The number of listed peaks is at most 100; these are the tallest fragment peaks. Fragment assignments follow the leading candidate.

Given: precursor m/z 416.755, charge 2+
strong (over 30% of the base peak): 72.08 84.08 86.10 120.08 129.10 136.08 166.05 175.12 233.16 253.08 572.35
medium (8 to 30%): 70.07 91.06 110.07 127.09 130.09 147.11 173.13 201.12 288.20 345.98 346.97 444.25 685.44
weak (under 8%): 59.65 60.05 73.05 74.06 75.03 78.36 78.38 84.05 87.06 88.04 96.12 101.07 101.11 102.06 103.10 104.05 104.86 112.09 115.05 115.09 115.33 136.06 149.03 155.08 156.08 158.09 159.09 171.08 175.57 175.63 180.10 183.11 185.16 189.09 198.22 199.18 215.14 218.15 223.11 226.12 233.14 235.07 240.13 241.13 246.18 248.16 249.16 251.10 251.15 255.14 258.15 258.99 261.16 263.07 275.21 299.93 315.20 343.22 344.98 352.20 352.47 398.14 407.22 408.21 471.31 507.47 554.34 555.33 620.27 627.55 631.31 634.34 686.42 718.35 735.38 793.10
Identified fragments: imm. P 70.07, imm. T 74.06, imm. K-NH3 84.08, imm. L/I 86.10, imm. K 101.11, imm. R-NH3 112.09, imm. F 120.08, y1-H2O 129.10, y1-NH3 130.09, y1 147.11, y2-NH3 201.12, internal IT 215.14, y2 218.15, a2 233.16, internal TR 258.15, b2 261.16, y3 315.20, y6(2+) 343.22, y4 471.31, y5-H2O 554.34, y5-NH3 555.33, y5 572.35, y6 685.44
Sequence: FITRPAK - 99%
Modified residues: none; Bond coverage: 6 of 6; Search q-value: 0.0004; From protein: WD repeat-containing protein 18 (WDR18, Q9BV38); Location: 426-432; Organism: Homo sapiens; Observed mass: 831.495 Da; Residues the ladder does not order: none

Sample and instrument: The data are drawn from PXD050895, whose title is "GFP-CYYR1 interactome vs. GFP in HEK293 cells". Taxonomy: Homo sapiens. Conditions of this sample: strain: HEK293; material: cell lysate; extract: GFP-Trap affinity pull-down. The peptides come from proteins digested with trypsin. Instrument: Q Exactive HF-X; fragmentation: HCD.